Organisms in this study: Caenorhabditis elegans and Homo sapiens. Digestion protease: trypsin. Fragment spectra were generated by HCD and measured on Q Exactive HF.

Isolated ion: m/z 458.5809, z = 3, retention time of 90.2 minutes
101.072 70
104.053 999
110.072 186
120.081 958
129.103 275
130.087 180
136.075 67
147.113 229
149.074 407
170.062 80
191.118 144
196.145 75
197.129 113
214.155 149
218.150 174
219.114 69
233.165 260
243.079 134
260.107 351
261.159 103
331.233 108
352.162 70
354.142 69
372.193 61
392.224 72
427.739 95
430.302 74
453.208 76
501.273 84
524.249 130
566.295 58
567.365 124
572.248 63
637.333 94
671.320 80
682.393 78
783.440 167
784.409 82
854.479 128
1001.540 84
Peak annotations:
m/z 147.113: y1
m/z 218.150: y2
m/z 331.233: y3
m/z 430.302: y4
m/z 567.365: y5
m/z 682.393: y6
m/z 783.440: y7
m/z 392.224: y7++
m/z 854.479: y8
m/z 427.739: y8++
m/z 1001.540: y9
m/z 501.273: y9++
m/z 260.107: b2
m/z 129.103: y1-H2O
m/z 130.087: y1-NH3
m/z 243.079: b2-NH3
m/z 191.118: int(FA-CO)
m/z 219.114: int(FA)
m/z 233.165: int(IF-CO)
m/z 261.159: int(IF)
m/z 352.162: int(N[Deamidated]HV)
m/z 354.142: int(TN[Deamidated]H)
m/z 453.208: int(TN[Deamidated]HV)
m/z 101.072: Imm-Q
m/z 104.053: Imm-M
m/z 110.072: Imm-H
m/z 120.081: Imm-F
Top hit: MQIFATN[Deamidated]HVIAK [0.99]
Calculated mass: 1372.7173 Da | Error: +2.6 ppm | Intensity explained: 79% | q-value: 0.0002 | From protein: Large ribosomal subunit protein eL20 (rpl-18A, O44480) | Neutral mass: 1372.721 Da | Order not fixed by the main ion series: M1-Q2